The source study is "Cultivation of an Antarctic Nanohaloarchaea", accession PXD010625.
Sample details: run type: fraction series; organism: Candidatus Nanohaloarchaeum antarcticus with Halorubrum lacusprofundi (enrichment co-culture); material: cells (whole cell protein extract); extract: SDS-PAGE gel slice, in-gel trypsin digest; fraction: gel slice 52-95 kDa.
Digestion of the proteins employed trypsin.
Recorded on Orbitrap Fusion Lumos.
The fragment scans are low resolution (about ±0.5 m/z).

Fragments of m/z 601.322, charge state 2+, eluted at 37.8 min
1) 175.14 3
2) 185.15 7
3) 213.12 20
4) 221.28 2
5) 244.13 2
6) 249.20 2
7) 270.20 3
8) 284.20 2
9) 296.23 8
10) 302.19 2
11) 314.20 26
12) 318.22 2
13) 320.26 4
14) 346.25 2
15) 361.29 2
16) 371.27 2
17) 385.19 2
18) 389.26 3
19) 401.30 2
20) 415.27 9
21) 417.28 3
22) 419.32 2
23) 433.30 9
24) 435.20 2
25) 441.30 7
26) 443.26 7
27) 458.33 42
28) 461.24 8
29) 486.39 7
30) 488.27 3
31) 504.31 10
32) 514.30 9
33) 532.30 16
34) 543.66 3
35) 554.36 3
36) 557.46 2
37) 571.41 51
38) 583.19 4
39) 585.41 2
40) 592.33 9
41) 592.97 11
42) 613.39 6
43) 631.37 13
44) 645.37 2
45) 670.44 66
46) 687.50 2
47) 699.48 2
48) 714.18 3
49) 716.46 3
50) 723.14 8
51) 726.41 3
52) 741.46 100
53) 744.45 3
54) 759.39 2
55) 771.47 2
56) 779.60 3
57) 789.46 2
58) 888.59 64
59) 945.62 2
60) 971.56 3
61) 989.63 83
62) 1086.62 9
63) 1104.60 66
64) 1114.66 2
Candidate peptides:
1. PDTFAVLPWR 0.99
Share of listed intensity explained: 86%
Observed mass: 1200.629 Da
Peptide ends: one end was not made by the enzyme
Fragment ions: {"y6": 741.46, "y8": 989.63, "y9": 1104.60, "y5": 670.44, "y7": 888.59, "y4": 571.41, "y3": 458.33, "b3": 314.20, "b2": 213.12, "b5": 532.30, "b6": 631.37, "a5": 504.31, "precursor-H2O 2+": 592.33, "b5-H2O": 514.30, "y9-H2O": 1086.62, "a4": 433.30, "b3-H2O": 296.23, "b4": 461.24, "y3-NH3": 441.30, "a2": 185.15, "b4-H2O": 443.26, "b6-H2O": 613.39, "y4-NH3": 554.36, "y8-H2O": 971.56, "a7": 716.46, "y1": 175.14, "b7-H2O": 726.41, "b7": 744.45, "y2": 361.29, "y6 2+": 371.27}